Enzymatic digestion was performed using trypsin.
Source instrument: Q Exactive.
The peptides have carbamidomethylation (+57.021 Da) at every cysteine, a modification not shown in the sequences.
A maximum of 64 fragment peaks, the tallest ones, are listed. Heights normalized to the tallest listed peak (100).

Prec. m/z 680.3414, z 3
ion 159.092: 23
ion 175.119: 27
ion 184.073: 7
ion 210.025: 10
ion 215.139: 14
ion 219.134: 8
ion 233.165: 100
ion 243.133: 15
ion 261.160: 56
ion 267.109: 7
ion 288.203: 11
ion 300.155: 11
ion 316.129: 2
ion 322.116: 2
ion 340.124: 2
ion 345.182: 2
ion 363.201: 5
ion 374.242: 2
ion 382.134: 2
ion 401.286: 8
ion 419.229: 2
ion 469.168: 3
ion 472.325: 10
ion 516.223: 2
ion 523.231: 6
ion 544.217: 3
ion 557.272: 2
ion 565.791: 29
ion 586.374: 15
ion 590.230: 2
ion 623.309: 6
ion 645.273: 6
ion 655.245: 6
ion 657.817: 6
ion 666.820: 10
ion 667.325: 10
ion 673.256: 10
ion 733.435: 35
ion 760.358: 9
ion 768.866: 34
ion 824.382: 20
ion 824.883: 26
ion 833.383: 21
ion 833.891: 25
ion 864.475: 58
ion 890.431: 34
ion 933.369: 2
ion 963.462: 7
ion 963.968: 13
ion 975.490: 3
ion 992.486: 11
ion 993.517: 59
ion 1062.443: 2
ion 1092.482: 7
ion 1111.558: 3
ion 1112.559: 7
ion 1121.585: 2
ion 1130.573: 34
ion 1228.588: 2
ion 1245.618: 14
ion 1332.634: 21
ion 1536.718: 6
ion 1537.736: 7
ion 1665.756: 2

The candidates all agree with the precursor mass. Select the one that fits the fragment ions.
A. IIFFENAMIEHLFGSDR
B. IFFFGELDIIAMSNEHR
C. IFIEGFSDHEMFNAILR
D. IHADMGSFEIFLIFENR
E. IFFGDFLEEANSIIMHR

Which one? C, IFIEGFSDHEMFNAILR. Matched fragment ions of the b and y series: 5 for A, 3 for B, 20 for C, 2 for D and 3 for E.

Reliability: high, 99%
Labelled peaks: y1 175.119, int. IE-CO 215.139, a2 233.165, int. IE 243.133, b2 261.160, int. HE 267.109, y2 288.203, int. IEG 300.155, int. SDH-H2O 322.116, int. SDH 340.124, b3 374.242, int. DHE 382.134, y3 401.286, int. SDHE 469.168, y4 472.325, y9-NH3^2 557.272, y9^2 565.791, y5 586.374, y10^2 623.309, y11-H2O^2 657.817, y11^2 666.820, y11^2 iso1 667.325, y6 733.435, y13-NH3^2 760.358, y13^2 768.866, y14-H2O^2 824.382, y14-NH3^2 824.883, y14^2 833.383, y14^2 iso1 833.891, y7 864.475, y16^2 963.462, y16^2 iso1 963.968, y8 993.517, y9-H2O 1112.559, y9 1130.573, y10-NH3 1228.588, y11 1332.634, y13 1536.718, y14 1665.756